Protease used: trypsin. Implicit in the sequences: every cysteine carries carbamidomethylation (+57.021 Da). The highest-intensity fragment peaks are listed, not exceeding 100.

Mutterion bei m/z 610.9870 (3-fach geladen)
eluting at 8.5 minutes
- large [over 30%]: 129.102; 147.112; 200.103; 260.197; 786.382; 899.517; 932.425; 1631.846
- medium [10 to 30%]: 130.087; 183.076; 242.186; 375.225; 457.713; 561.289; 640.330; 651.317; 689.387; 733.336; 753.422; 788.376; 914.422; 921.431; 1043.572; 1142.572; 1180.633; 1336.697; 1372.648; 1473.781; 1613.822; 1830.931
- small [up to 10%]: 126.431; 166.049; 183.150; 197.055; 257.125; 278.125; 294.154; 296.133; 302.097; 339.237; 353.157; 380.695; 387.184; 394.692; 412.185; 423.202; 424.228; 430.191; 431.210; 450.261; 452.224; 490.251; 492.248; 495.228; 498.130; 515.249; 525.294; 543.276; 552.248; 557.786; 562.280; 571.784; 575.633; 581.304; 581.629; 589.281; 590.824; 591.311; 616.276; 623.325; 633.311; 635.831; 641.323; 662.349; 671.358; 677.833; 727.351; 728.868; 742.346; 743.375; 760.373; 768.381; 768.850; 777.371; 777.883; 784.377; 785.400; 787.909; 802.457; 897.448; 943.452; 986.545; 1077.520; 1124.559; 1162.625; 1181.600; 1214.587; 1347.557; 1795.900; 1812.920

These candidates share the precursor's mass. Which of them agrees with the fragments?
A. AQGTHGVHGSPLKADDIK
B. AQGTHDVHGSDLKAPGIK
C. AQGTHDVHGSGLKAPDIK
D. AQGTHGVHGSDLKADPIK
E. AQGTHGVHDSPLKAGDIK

Final answer: A, AQGTHGVHGSPLKADDIK.

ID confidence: very strong
Marked peaks:
y1-H2O	129.102
y1-NH3	130.087
y1	147.112
b2-NH3	183.076
b2	200.103
y2-H2O	242.186
b3	257.125
y2	260.197
GTH-H2O internal	278.125
HGV internal	294.154
GTH internal	296.133
ADD internal	302.097
PLK internal	339.237
GTHG internal	353.157
y3	375.225
b8^2+	394.692
b9^2+	423.202
KADD internal	430.191
y8^2+	450.261
b10-H2O^2+	457.713
y4	490.251
b5	495.228
b11^2+	515.249
y5-H2O	543.276
b6	552.248
y5	561.289
b12^2+	571.784
y11^2+	590.824
a7	623.325
b7-H2O	633.311
b13^2+	635.831
PLKADD internal	640.330
b7	651.317
b14-H2O^2+	662.349
b14^2+	671.358
y6	689.387
b15^2+	728.868
b16-H2O^2+	777.371
b16-NH3^2+	777.883
b16^2+	786.382
y15^2+	787.909
b8	788.376
y7	802.457
y8	899.517
b10-H2O	914.422
b10	932.425
y9	986.545
y10	1043.572
b12-H2O	1124.559
b12	1142.572
y11-H2O	1162.625
y11	1180.633
y13	1336.697
y14	1473.781
y16-H2O	1613.822
y16	1631.846
precursor	1830.931